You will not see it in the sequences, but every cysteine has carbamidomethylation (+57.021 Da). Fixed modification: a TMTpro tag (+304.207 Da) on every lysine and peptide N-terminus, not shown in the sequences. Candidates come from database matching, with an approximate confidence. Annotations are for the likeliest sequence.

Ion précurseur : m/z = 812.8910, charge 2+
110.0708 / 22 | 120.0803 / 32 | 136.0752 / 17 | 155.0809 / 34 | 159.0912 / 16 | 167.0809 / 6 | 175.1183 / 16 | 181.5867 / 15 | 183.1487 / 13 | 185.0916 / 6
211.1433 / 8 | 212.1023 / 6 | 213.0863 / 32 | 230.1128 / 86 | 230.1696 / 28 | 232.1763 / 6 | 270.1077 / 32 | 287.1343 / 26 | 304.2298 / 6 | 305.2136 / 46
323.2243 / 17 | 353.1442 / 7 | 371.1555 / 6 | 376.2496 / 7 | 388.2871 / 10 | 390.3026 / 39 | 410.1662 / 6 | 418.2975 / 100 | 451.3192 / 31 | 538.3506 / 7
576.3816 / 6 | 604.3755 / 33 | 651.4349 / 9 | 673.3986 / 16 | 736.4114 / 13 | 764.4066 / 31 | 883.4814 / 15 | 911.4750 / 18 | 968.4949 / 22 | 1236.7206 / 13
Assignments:
| m/z | ion |
|---|---|
| 230.1128 | y2 +PN |
| 287.1343 | y3 +G |
| 418.2975 | b1 +I |
| 604.3755 | b2 +W |
| 764.4066 | b3 +C |
| 911.4750 | b4 +F |
| 968.4949 | b5 +G |
| 212.1023 | y2-H2O |
| 213.0863 | y2-NH3 |
| 270.1077 | y3-NH3 |
| 371.1555 | y4-NH3 |
| 390.3026 | a1 |
| 576.3816 | a2 |
| 736.4114 | a3 |
| 883.4814 | a4 |
| 155.0809 | internal GP |
| 120.0803 | immonium F |
| 159.0912 | immonium W |
| 305.2136 | cleaved tag |
Match: IWCFGPDGTGPN - 0.99
Mods: only the fixed ones
Formula: C67[13C]7H106N16[15N]2O21S
Precursor error: -0.1 ppm
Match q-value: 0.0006
Specificity: one end was not made by the enzyme

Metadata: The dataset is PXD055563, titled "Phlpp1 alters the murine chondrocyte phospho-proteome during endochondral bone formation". The sample originates from Mus musculus. Recorded for this sample: material: chondrocytes; extract: total protein (unenriched); fraction: 12. Proteolysis was carried out with trypsin. Measured on Orbitrap Fusion Lumos.